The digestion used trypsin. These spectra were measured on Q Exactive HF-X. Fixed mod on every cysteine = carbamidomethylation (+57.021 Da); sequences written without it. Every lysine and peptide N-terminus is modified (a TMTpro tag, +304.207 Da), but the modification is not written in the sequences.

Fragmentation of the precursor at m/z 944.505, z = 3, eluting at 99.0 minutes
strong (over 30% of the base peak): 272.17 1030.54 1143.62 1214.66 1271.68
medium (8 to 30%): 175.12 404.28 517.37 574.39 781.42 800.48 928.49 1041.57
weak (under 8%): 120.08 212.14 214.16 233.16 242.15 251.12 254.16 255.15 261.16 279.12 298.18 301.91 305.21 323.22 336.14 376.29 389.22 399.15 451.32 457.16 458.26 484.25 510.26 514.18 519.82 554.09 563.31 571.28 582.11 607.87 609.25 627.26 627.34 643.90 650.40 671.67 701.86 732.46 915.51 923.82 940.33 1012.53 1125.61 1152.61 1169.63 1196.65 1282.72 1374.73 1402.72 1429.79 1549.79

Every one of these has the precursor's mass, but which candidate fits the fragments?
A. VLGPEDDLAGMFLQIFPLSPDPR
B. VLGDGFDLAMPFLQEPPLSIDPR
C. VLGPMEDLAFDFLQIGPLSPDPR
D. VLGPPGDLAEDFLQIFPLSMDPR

Best fit: A
Ion matches (b and y): 21 for A, 5 for B, 8 for C and 5 for D.

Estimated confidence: very high, 99%
Assigned peaks: y1+ 175.12 | y2+ 272.17 | y4+ 484.25 | y5+ 571.28 | y7+ 781.42 | y8+ 928.49 | y9+ 1041.57 | y10+ 1169.63 | y11+ 1282.72 | y12+ 1429.79 | b1+ 404.28 | b2+ 517.37 | b3+ 574.39 | b5+ 800.48 | b6+ 915.51 | b7+ 1030.54 | b8+ 1143.62 | b9+ 1214.66 | b10+ 1271.68 | b11+ 1402.72 | b12+ 1549.79 | y2-H2O+ 254.16 | y2-NH3+ 255.15 | y10-NH3+ 1152.61 | b7-H2O+ 1012.53 | b8-H2O+ 1125.61 | b9-H2O+ 1196.65 | a1+ 376.29 | a11+ 1374.73 | int. LQ-CO 214.16 | int. FL-CO 233.16 | int. LQ 242.15 | int. MF-CO 251.12 | int. FL 261.16 | int. MF 279.12 | int. PLS 298.18 | int. GMF 336.14 | int. FLQ 389.22 | int. GPED 399.15 | int. PEDD 457.16 | int. PLSPD 510.26 | imm F 120.08 | cleaved tag 305.21